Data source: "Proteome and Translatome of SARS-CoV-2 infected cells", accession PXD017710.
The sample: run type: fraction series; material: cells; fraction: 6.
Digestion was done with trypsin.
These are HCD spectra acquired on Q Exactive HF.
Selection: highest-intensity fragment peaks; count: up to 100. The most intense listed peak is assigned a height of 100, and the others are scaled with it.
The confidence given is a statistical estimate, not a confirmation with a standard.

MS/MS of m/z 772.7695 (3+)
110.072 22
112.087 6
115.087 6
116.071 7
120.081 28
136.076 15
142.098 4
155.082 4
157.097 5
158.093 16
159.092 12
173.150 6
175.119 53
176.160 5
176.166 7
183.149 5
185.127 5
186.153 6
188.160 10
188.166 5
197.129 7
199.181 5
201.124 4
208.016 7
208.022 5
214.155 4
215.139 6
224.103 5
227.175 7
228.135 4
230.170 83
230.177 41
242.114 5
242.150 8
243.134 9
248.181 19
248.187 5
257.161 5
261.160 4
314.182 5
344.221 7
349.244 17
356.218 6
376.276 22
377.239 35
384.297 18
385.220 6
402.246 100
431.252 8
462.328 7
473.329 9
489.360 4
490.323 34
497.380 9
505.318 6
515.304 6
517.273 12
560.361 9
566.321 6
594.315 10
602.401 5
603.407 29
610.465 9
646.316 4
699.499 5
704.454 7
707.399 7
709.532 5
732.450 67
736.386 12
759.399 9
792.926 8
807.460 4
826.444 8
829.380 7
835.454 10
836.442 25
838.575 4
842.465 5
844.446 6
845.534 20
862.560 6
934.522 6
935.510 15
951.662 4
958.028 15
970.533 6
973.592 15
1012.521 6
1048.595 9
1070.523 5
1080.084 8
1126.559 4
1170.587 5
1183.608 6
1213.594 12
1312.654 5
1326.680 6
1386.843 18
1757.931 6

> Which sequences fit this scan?
1. (+229.16)-FLLELQISNNRLEDAGVR (99%)

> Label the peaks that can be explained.
175.119 is y1; 402.246 is y4; 517.273 is y5; 646.316 is y6; 759.399 is y7; 736.386 is y13²⁺; 792.926 is y14²⁺; 970.533 is y17²⁺; 377.239 is b1; 490.323 is b2; 603.407 is b3; 732.450 is b4; 845.534 is b5; 973.592 is b6; 958.028 is b14²⁺; 158.093 is y1-NH3; 257.161 is y2-NH3; 314.182 is y3-NH3; 385.220 is y4-NH3; 1012.521 is y9-NH3; 1126.559 is y10-NH3; 1213.594 is y11-NH3; 1326.680 is y12-NH3; 349.244 is a1; 462.328 is a2; 704.454 is a4; 157.097 is int GV; 199.181 is int LL-CO; 201.124 is int IS; 214.155 is int LQ-CO; 215.139 is int LE-CO; 227.175 is int LL; 228.135 is int AGV; 242.150 is int LQ; 243.134 is int LE; 356.218 is int LLE; 112.087 is immonium R-NH3; 120.081 is immonium F; 230.170 is intact tag

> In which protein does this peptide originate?
Ribonuclease inhibitor (RNH1, P13489), residues 342 to 359.

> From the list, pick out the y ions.
y1, y4, y5, y6, y7, y13, y14 and y17.

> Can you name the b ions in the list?
b1, b2, b3, b4, b5, b6 and b14.

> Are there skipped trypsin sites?
1 (after R11).